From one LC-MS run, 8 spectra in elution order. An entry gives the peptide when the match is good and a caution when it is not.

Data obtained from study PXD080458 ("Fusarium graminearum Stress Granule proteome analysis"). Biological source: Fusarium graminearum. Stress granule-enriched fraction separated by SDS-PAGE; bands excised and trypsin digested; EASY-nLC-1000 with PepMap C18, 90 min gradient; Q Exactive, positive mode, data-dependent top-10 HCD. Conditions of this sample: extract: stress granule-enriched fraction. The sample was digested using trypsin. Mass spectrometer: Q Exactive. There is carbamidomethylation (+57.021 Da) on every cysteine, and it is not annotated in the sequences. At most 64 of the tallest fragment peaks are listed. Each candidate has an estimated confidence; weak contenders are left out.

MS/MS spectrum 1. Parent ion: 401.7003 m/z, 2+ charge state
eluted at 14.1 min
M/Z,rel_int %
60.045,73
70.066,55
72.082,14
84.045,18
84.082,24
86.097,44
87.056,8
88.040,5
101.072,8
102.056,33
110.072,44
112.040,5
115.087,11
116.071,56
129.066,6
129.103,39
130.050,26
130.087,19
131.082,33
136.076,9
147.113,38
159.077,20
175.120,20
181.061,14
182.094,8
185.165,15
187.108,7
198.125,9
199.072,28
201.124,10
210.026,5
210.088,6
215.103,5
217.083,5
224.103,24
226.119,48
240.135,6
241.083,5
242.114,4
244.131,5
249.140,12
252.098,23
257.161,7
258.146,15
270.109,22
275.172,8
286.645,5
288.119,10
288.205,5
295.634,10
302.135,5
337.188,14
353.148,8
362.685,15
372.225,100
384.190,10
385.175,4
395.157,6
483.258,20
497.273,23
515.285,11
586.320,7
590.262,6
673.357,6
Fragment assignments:
y1+	147.113
y2+	275.172
y3+	372.225
b2+	187.108
b3+	302.135
y1-H2O+	129.103
y1-NH3+	130.087
y2-H2O+	257.161
y2-NH3+	258.146
y4-H2O+	483.258
a1+	60.045
imm. P	70.066
imm. V	72.082
imm. E-H2O	84.045
imm. K-NH3	84.082
imm. D	88.040
imm. Q	101.072
imm. E	102.056
Candidates, best first:
  SVDEPQK: 65%
Measured neutral mass: 801.386 Da

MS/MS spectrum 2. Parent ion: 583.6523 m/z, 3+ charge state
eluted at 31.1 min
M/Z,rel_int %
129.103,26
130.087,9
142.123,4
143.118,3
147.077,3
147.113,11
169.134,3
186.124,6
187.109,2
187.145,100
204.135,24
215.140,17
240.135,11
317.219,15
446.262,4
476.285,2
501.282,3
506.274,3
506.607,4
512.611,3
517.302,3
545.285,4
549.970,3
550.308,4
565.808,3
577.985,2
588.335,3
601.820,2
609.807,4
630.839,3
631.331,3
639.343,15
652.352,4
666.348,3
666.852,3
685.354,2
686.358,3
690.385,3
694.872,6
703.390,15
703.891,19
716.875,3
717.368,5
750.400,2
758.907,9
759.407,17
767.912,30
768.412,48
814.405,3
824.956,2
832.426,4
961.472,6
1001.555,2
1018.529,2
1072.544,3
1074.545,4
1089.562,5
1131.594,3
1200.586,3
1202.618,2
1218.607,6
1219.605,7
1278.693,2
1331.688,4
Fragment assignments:
y1+	147.113
y2+	204.135
y3+	317.219
y4+	446.262
y5+	517.302
y6+	588.335
b3++	186.124
b11++	652.352
b12++	716.875
y1-H2O+	129.103
y1-NH3+	130.087
y2-NH3+	187.109
prec-NH3+++	577.985
Candidates, best first:
  RTIEKFEKEAAELGK: 90%
Elemental formula: C77H129N21O25; Calculated mass: 1747.9468 Da; Measured neutral mass: 1747.935 Da

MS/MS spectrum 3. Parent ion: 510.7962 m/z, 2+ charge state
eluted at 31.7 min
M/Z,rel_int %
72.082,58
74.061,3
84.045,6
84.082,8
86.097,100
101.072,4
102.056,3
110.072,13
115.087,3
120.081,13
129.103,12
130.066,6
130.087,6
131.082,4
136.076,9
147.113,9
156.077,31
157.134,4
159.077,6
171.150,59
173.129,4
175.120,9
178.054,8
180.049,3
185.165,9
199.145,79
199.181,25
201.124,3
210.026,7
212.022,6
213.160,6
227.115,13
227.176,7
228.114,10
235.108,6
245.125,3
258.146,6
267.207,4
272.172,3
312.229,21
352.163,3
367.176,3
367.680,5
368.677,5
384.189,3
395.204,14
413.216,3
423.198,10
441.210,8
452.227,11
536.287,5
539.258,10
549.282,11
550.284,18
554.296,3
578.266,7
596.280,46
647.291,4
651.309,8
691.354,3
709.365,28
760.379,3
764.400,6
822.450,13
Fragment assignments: nothing assigned
Candidates, best first: unknown
Measured neutral mass: 1019.578 Da

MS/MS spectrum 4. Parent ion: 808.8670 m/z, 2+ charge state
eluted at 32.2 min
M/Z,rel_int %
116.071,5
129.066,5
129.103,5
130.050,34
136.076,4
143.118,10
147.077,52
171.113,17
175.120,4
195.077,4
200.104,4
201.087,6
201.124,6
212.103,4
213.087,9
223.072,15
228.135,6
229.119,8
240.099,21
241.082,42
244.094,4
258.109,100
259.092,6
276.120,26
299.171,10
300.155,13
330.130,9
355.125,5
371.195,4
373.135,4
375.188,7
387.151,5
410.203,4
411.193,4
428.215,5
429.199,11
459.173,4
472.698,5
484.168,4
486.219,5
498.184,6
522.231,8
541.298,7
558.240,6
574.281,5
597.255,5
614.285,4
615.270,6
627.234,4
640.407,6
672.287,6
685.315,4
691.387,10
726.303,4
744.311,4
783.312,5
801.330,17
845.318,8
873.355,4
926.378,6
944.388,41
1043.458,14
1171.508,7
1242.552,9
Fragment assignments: nothing assigned
Candidates, best first: unidentified
Measured neutral mass: 1615.719 Da

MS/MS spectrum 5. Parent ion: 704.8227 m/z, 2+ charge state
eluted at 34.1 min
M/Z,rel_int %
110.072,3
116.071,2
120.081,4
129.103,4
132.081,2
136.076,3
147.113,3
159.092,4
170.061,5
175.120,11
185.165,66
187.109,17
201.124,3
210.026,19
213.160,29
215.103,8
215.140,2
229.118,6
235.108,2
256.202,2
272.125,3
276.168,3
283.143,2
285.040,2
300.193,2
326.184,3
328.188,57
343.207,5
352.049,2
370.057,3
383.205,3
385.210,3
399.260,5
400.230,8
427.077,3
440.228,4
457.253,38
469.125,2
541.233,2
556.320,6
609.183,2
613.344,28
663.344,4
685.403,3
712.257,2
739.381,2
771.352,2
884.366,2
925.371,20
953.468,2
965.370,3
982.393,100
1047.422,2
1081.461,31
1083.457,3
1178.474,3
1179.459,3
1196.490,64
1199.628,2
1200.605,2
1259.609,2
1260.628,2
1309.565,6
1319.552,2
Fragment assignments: nothing assigned
Candidates, best first: not identified
Measured neutral mass: 1407.631 Da

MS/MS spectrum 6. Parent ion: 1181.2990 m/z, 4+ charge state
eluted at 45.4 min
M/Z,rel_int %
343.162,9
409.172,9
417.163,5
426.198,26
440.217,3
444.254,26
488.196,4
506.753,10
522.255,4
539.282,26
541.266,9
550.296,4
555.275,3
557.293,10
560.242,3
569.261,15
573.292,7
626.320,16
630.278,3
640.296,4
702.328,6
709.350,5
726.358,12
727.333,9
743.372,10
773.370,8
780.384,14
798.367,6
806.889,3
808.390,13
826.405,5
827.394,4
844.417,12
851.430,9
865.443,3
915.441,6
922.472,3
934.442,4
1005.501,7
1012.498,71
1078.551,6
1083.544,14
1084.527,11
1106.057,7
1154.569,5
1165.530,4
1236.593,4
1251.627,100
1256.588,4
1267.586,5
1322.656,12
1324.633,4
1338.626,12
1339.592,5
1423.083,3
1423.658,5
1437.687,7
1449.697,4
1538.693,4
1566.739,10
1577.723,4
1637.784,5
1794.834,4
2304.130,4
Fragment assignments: nothing assigned
Candidates, best first: unidentified
Measured neutral mass: 4721.167 Da

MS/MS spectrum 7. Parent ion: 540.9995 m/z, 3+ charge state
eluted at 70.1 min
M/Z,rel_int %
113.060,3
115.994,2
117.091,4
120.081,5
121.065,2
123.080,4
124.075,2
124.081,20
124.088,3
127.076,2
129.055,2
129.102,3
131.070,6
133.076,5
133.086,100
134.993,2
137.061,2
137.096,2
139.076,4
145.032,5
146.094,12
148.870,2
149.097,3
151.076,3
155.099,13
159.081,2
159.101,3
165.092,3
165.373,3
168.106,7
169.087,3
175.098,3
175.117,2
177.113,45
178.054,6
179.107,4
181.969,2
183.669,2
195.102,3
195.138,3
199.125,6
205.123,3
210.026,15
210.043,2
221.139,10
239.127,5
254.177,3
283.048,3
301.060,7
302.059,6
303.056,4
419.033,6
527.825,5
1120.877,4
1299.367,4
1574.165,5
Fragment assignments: nothing assigned
Candidates, best first: no peptide assigned
Measured neutral mass: 1619.977 Da

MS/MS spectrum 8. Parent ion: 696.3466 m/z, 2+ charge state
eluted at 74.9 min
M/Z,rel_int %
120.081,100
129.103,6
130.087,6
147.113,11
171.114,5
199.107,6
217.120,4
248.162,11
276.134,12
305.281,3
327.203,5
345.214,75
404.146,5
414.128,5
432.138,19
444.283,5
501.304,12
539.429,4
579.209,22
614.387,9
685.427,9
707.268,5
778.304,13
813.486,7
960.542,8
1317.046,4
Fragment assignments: nothing assigned
Candidates, best first: no peptide assigned
Measured neutral mass: 1390.679 Da